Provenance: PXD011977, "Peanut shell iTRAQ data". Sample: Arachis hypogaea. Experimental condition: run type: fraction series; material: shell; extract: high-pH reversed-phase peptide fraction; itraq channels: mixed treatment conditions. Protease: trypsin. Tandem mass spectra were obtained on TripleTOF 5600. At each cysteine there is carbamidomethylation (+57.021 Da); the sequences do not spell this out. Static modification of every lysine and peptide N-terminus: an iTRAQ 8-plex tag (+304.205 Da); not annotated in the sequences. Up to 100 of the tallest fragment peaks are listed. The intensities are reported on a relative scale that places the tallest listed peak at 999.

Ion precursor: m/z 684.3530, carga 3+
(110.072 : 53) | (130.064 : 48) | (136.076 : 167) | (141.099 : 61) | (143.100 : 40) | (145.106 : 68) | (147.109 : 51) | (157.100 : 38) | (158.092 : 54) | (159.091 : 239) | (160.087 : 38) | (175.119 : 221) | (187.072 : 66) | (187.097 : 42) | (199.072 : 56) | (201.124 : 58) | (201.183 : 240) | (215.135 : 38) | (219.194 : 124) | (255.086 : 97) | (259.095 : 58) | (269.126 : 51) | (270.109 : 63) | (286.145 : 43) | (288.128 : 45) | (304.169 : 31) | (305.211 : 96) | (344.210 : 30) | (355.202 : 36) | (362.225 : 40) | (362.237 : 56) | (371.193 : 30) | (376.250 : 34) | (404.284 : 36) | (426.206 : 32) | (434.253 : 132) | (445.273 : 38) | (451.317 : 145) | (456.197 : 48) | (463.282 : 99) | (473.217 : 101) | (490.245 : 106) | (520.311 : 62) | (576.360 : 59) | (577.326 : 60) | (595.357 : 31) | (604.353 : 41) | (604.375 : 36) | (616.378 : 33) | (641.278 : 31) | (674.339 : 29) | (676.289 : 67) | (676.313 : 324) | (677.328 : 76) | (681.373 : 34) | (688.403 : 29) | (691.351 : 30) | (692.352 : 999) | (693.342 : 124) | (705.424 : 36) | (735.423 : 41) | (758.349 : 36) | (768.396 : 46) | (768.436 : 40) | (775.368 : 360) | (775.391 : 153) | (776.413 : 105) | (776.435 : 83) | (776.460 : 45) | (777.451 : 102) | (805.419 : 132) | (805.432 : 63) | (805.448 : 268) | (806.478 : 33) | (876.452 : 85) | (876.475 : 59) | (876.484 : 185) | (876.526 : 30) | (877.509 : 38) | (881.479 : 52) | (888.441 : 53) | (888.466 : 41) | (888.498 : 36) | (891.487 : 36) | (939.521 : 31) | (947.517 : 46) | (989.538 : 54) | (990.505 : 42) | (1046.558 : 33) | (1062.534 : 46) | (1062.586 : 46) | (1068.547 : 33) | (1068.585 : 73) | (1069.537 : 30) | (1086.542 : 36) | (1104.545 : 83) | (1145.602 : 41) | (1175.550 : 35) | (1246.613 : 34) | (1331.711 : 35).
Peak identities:
y1 175.119
y3 490.245
y5 676.313
y6 775.368
y7 888.466
y9 1104.545
y10 1175.550
y11 1246.613
b1 362.237
b2 463.282
b3 520.311
b4 577.326
b5 692.352
b6 805.432
b7 876.475
b8 947.517
b9 1062.534
y1-NH3 158.092
y3-NH3 473.217
y6-NH3 758.349
y9-H2O 1086.542
b2-H2O 445.273
b5-H2O 674.339
internal DLAA 371.193
imm. W 159.091
Ranking:
  GTGGDLAADTLVGEWER, probability 0.99
Modified residues: only the fixed ones
Molecular formula: C81[13C]7H139N24[15N]O31
Calculated mass: 2050.0274 Da
Precursor error: +4.8 ppm
Share of listed intensity explained: 40%
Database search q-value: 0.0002
Source protein: PPIase cyclophilin-type domain-containing protein (Ahy_B03g065517, A0A445A1Y7)
Residues: 186-202
Taxon: Arachis hypogaea
Order not fixed by the main ion series: G13-E14, W15-E16